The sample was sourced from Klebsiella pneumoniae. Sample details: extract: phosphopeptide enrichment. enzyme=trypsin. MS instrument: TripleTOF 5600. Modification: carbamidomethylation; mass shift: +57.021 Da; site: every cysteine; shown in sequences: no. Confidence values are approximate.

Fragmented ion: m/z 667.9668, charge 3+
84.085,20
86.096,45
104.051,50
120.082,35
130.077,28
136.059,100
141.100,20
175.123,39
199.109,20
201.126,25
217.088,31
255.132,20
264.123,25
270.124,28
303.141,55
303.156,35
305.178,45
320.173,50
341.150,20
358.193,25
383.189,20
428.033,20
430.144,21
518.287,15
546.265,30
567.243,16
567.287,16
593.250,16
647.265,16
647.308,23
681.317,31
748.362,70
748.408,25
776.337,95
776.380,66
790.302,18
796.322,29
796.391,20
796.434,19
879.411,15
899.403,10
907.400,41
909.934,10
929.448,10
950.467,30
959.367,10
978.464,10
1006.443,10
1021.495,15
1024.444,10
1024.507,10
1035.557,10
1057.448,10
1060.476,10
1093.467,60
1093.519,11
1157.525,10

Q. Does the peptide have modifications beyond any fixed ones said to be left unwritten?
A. Modifications to report: none.

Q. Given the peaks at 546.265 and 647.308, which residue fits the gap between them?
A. Gap: 101.043 | Match: threonine (T) | Residue mass: 101.048

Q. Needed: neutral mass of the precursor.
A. 2000.879 Da [(m/z − 1.00728) × 3].

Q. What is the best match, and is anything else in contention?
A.
* YRPETEMADLDNFDSAK (99%)

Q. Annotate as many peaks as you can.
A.
86.096 → imm. L/I
104.051 → imm. M
120.082 → imm. F
201.126 → y2-NH3
303.141 → b2-NH3
305.178 → y3
320.173 → b2
546.265 → b4
567.287 → y5
647.308 → b5
681.317 → y6
907.400 → b7
1006.443 → y9-H2O
1024.444 → y9
1093.467 → b9

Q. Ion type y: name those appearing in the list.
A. y3, y5, y6 and y9.

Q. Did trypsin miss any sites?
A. Count: 0.